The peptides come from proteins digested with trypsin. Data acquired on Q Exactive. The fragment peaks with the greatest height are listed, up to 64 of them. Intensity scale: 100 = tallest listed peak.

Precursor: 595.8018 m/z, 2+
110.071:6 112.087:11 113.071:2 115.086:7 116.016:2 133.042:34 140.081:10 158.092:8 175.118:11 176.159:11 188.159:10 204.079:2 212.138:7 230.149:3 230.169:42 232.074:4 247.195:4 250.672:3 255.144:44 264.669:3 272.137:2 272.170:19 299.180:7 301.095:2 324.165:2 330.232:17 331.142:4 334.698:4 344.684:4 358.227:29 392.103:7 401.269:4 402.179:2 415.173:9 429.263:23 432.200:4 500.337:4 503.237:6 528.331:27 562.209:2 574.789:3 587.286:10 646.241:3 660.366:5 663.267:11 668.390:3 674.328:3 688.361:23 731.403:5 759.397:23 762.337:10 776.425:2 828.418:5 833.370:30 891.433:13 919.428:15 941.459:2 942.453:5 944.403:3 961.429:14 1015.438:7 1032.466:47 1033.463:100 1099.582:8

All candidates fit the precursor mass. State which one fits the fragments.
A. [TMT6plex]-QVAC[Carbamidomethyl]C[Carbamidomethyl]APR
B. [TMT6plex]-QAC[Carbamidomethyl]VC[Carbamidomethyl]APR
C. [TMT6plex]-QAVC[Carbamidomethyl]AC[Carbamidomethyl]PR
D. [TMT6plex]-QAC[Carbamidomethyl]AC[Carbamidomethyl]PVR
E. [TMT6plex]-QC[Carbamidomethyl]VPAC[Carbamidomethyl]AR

Option C: [TMT6plex]-QAVC[Carbamidomethyl]AC[Carbamidomethyl]PR.

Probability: 99%
What each peak is: {"255.14": "y2-NH3", "230.17": "whole tag", "133.04": "imm(C(cam))", "833.37": "y7", "358.23": "b1", "528.33": "b3", "688.36": "b4", "429.26": "b2", "759.40": "b5", "272.17": "y2", "330.23": "a1", "919.43": "b6", "891.43": "a6", "175.12": "y1", "112.09": "imm(R-NH3)", "663.27": "y5", "762.34": "y6", "587.29": "prec-NH3 2+", "415.17": "y3-NH3", "158.09": "y1-NH3", "392.10": "internal-C[Carbamidomethyl]AC[Carbamidomethyl]", "503.24": "y4", "731.40": "a5", "660.37": "a4", "401.27": "a2", "232.07": "internal-C[Carbamidomethyl]A", "500.34": "a3", "331.14": "internal-AVC[Carbamidomethyl]", "432.20": "y3", "646.24": "y5-NH3", "402.18": "internal-AVC[Carbamidomethyl]A", "204.08": "internal-C[Carbamidomethyl]A-CO"}